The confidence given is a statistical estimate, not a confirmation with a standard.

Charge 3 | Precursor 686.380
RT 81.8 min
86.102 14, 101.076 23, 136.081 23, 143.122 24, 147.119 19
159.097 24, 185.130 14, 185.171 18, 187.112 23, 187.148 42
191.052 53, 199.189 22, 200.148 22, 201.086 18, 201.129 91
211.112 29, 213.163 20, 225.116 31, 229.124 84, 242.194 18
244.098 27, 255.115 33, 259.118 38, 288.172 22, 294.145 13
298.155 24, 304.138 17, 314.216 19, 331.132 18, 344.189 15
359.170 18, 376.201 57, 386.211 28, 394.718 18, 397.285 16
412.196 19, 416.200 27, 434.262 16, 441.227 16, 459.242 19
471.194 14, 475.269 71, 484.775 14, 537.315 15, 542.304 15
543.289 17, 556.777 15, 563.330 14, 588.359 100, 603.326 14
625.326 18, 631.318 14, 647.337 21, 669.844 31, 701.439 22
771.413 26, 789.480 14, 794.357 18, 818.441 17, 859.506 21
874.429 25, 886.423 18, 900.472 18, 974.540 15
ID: DLSGGNKVQLADASIIVSGGR, 0.90
Modifications: none | Intensity explained: 42% | Bonds covered: 8 of 20 | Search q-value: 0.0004 | Neutral mass: 2056.118 Da | Residues whose order the peaks leave open: D1-L2, S3-V8, Q9-A11, A13-S14, S18-R21
Explained peaks:
86.102 14 [unassigned], 101.076 23 [Imm-Q], 136.081 23 [unassigned], 143.122 24 [unassigned], 147.119 19 [unassigned]
159.097 24 [unassigned], 185.130 14 [unassigned], 185.171 18 [unassigned], 187.112 23 [unassigned], 187.148 42 [unassigned]
191.052 53 [unassigned], 199.189 22 [unassigned], 200.148 22 [unassigned], 201.086 18 [unassigned], 201.129 91 [a2+]
211.112 29 [b2-H2O+], 213.163 20 [unassigned], 225.116 31 [unassigned], 229.124 84 [b2+], 242.194 18 [unassigned]
244.098 27 [unassigned], 255.115 33 [unassigned], 259.118 38 [unassigned], 288.172 22 [unassigned], 294.145 13 [unassigned]
298.155 24 [unassigned], 304.138 17 [unassigned], 314.216 19 [internal-SII], 331.132 18 [unassigned], 344.189 15 [unassigned]
359.170 18 [y4-NH3+], 376.201 57 [y4+], 386.211 28 [b8++], 394.718 18 [unassigned], 397.285 16 [unassigned]
412.196 19 [b5-H2O+], 416.200 27 [unassigned], 434.262 16 [unassigned], 441.227 16 [b9-H2O++], 459.242 19 [unassigned]
471.194 14 [unassigned], 475.269 71 [y5+], 484.775 14 [unassigned], 537.315 15 [unassigned], 542.304 15 [b11++]
543.289 17 [unassigned], 556.777 15 [unassigned], 563.330 14 [unassigned], 588.359 100 [y6+], 603.326 14 [unassigned]
625.326 18 [unassigned], 631.318 14 [unassigned], 647.337 21 [unassigned], 669.844 31 [b14-H2O++], 701.439 22 [y7+]
771.413 26 [b8+], 789.480 14 [unassigned], 794.357 18 [unassigned], 818.441 17 [unassigned], 859.506 21 [y9+]
874.429 25 [unassigned], 886.423 18 [unassigned], 900.472 18 [unassigned], 974.540 15 [y10+]

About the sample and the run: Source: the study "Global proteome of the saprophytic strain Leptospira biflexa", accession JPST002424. Conditions of this sample: organism: Leptospira biflexa; strain: serovar Patoc strain Patoc 1 (Paris); fraction: gel section 9. The peptides come from proteins digested with trypsin. The data come from Q Exactive.